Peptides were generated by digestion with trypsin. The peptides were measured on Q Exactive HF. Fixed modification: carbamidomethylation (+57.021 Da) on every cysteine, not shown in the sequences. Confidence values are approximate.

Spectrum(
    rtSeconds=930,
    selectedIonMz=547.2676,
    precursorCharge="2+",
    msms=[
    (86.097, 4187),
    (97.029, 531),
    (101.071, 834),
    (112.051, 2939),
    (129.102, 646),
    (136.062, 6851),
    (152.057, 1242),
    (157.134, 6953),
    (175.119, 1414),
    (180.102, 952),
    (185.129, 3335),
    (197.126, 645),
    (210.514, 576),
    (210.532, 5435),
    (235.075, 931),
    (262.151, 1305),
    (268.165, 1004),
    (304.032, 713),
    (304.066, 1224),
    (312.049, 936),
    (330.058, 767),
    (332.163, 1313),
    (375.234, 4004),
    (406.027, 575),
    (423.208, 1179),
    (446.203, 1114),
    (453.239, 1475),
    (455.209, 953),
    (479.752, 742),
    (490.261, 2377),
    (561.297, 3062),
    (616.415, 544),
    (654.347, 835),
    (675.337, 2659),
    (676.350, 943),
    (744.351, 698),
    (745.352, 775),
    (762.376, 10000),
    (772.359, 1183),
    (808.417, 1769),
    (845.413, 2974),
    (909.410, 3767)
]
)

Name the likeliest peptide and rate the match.
ALM(ox)SNADLSR
Probability correct: 99%
Other candidates: none close

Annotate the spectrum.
[(175.119, "y1 +R"), (262.151, "y2 +S"), (375.234, "y3 +L"), (490.261, "y4 +D"), (561.297, "y5 +A"), (675.337, "y6 +N"), (762.376, "y7 +S"), (909.410, "y8 +M(ox)"), (455.209, "y8++"), (185.129, "b2 +AL"), (332.163, "b3 +M(ox)"), (745.352, "y7-NH3"), (845.413, "y8-CH4SO"), (423.208, "y8-CH4SO++"), (446.203, "y8-H2O++"), (268.165, "b3-CH4SO"), (157.134, "a2"), (235.075, "internal M(ox)S"), (86.097, "immonium L/I")]

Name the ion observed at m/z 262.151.
For m/z 262.151, the assignment is y2: the last 2 residues (SR), charge 1+.

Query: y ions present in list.
y1, y2, y3, y4, y5, y6, y7 and y8.

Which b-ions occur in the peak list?
b2 and b3.